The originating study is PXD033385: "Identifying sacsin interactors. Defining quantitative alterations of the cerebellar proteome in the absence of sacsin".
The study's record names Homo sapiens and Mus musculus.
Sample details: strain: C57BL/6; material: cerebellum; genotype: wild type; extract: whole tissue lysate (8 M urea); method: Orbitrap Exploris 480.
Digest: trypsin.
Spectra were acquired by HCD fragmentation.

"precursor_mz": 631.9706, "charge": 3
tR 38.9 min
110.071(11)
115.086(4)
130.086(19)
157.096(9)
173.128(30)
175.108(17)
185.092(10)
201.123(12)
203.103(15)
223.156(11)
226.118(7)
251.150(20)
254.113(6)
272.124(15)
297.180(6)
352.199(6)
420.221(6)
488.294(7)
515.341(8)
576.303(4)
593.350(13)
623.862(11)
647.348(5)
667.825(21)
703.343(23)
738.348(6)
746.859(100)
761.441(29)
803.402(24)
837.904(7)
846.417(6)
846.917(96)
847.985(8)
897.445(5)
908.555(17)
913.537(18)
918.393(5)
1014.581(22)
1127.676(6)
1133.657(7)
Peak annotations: 110.071: imm(H), 420.221: y(4), 647.348: y(6), 837.904: y(16)-NH3²⁺, 846.417: y(16)²⁺
Likeliest peptide: VCPPHMLPEDGANLSSAR, probability 60%
Precursor neutral mass: 1892.890 Da